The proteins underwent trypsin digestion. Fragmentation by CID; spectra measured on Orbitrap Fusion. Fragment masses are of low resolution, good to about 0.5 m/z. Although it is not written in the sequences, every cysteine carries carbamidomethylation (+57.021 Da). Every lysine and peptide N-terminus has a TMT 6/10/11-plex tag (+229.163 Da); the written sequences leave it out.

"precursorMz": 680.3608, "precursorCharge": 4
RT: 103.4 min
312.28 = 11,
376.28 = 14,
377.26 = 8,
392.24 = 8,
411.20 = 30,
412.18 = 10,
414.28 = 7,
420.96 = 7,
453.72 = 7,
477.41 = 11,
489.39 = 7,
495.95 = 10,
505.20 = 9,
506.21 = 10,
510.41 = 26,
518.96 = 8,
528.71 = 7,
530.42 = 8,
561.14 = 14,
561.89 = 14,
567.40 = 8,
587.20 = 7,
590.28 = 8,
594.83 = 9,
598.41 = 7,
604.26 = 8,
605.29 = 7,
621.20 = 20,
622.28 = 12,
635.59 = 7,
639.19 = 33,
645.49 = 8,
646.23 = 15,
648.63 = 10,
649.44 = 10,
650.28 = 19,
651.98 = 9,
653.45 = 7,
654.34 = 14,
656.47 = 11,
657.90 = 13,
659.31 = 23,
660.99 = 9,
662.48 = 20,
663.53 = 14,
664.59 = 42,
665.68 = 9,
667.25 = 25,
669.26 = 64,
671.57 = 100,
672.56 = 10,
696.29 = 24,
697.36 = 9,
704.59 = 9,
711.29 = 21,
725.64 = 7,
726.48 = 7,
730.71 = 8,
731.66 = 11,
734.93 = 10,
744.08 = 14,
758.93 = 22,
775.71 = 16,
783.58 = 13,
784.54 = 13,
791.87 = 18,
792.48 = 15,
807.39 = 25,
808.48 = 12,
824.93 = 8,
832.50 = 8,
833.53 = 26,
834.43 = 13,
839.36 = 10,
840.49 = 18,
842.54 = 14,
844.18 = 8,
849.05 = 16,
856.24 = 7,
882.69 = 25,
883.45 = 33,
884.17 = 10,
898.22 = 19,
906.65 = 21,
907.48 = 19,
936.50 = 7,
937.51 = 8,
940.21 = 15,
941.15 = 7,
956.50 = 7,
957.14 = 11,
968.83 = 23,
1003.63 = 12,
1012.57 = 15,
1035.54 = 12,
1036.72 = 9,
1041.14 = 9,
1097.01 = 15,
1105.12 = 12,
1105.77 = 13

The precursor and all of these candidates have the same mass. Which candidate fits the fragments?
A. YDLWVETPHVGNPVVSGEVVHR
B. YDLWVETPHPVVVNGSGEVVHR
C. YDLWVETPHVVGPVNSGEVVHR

Choice B (YDLWVETPHPVVVNGSGEVVHR).

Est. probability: 99%
Explained peaks: y2 (312.28), y7 2+ (392.24), y3 (411.20), y3 13C (412.18), y4 (510.41), y5 (639.19), y6 (696.29), y6 13C (697.36), y15 2+ (791.87), b4 (807.39), b4 13C (808.48), b12 2+ or y16-H2O 2+ (833.53), y8 (840.49), y16 2+ (842.54), b13 2+ (883.45), y9-H2O (936.50), y9-NH3 (937.51), b14 2+ (940.21), y18 2+ (956.50), b6 (1035.54), b6 13C (1036.72), b18 2+ (1105.12)